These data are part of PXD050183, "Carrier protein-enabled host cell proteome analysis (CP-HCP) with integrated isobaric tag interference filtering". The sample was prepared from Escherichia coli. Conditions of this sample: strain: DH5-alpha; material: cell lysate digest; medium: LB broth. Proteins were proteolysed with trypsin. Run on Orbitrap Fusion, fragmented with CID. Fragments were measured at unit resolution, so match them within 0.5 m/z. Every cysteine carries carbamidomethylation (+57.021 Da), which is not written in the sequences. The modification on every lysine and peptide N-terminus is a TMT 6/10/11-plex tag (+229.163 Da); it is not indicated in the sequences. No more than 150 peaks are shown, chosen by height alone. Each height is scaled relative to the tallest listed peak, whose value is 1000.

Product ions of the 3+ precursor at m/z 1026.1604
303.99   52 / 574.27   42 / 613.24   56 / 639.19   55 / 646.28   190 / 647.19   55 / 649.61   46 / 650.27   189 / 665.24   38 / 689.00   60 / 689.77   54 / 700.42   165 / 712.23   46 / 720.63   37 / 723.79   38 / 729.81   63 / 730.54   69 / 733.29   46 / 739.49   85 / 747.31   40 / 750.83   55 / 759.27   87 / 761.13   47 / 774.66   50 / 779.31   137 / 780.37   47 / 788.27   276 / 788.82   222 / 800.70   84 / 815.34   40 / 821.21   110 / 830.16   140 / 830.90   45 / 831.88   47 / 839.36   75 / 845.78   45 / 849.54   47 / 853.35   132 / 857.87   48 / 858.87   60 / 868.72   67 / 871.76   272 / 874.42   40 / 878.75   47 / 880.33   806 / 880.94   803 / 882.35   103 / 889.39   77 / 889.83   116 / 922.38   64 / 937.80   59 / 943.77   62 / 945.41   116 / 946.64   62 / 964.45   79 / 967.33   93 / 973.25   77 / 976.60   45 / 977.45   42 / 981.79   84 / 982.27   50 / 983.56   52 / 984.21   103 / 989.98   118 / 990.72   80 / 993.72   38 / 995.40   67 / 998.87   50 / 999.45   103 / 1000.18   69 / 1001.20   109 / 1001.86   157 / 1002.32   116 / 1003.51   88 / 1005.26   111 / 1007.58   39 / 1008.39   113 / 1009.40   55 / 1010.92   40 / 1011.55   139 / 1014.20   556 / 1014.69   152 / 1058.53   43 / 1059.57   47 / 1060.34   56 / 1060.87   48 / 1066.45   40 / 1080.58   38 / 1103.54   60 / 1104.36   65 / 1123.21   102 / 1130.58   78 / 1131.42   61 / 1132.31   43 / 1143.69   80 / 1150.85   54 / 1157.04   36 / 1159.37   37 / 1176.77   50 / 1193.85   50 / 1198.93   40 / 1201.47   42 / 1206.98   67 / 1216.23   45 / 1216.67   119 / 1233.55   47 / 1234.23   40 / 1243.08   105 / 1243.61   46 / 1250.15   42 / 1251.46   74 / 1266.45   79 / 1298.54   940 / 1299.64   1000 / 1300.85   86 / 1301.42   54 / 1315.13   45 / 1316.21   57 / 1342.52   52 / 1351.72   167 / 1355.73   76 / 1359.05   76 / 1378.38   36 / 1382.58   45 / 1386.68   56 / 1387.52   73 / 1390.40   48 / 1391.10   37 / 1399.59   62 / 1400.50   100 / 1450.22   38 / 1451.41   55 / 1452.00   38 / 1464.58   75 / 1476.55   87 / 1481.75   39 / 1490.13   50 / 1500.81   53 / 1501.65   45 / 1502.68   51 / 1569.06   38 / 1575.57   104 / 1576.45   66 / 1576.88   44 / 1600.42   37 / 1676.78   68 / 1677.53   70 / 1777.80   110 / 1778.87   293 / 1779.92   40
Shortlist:
- DALNSGSAGTEDEVTTPAADN[+0.9840]AIAEAAER 40%
- DALN[+0.9840]SGSAGTEDEVTTPAADNAIAEAAER 35%
- DALNSGSAGTEDEVTTPAADNAIAEAAER as its M+1 isotope 15%
Protein match: Modulator of FtsH protease HflC (hflC, P0ABC5)
Organism: Escherichia coli
Peak identities (best match): y6+ at 646.28, y6+ iso1 at 647.19, y13++ at 650.27, y7+ at 759.27, b14-H2O++ at 779.31, b14++ at 788.27, y16++ at 800.70, b7+ at 874.42, b16-H2O++ at 880.33, b16++ at 889.83, y9+ or b8+ at 945.41, b9+ at 1002.32, b9+ iso1 at 1003.51, y10+ at 1060.34, b10+ at 1103.54, y13+ at 1299.64, b26++ at 1351.72, y14+ at 1400.50, b13+ at 1476.55, b14+ at 1575.57, b14+ iso1 at 1576.45, b15+ at 1676.78, b16+ at 1777.80